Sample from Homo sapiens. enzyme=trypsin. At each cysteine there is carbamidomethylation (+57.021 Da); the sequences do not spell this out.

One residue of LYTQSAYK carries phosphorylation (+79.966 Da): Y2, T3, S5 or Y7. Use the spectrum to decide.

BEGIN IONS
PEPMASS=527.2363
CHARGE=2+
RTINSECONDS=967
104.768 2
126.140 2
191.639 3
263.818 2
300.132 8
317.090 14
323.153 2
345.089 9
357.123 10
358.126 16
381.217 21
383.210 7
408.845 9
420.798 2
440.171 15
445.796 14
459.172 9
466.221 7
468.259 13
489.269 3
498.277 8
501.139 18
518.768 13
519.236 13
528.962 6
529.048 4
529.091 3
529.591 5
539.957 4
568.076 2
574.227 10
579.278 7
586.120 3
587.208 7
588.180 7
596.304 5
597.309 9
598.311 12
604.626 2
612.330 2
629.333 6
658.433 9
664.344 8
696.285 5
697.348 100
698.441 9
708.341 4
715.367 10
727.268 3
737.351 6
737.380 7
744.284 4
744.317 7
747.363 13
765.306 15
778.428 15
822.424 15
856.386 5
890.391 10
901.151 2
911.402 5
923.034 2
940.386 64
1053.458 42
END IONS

The modification is on Y2: LY[Phospho]TQSAYK. Checked against b2 at 357.123 and y6 at 697.348: Y2 fits, no fit for T3. Supporting ion data: b2 at 357.123, y5 at 596.304 and y6 at 697.348. Fit: Y2, not S5. Take b2 at 357.123, y3 at 381.217 and y6 at 697.348: this evidence fits Y2 and not Y7.

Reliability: 98%
Peak annotations: 381.217 = y3; 596.304 = y5; 697.348 = y6; 940.386 = y7; 357.123 = b2; 744.284 = b6; 579.278 = y5-NH3; 727.268 = b6-NH3